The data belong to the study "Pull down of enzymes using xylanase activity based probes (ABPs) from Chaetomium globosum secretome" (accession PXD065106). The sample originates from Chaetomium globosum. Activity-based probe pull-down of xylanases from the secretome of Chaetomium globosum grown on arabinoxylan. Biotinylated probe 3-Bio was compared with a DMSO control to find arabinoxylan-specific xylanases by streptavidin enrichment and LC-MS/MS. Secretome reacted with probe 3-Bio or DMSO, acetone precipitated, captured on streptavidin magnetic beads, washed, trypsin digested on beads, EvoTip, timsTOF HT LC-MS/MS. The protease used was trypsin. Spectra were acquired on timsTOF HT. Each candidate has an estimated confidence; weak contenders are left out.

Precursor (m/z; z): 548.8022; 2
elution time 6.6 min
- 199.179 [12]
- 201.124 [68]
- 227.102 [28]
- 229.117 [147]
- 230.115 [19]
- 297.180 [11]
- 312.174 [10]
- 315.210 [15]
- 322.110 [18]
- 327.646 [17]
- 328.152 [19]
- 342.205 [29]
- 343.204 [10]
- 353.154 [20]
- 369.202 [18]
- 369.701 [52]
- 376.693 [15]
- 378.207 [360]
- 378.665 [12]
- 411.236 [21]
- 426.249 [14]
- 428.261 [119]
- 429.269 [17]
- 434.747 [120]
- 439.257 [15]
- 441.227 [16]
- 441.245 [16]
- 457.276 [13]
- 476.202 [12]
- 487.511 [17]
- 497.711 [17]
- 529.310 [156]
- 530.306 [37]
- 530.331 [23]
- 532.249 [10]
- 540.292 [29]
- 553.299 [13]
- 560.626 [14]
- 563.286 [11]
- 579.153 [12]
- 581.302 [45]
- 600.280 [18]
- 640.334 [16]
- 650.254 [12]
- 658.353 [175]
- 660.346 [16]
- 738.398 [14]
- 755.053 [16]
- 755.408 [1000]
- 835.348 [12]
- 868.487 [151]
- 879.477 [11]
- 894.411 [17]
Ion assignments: a2 = 201.124, internal PE = 227.102, b2 = 229.117, internal PET = 328.152, b3 = 342.205, y7-H2O 2+ = 369.202, y7 2+ = 378.207, y4-NH3 = 411.236, y4 = 428.261, y8 2+ = 434.747, b4 = 439.257, y5 = 529.310, parent-NH3 2+ = 540.292, y6-H2O = 640.334, y6 = 658.353, y7 = 755.408, y8 = 868.487
ID: DILPETPGVR [secure]
Error: -2.3 ppm
Share of listed intensity explained: 80%
Protein match: FAD/NAD(P)-binding domain-containing protein (CHGG_03868, Q2H2X8)
Position in protein: 122-131
Observed mass: 1095.590 Da
Residues the ladder does not order: D1-I2, P7-R10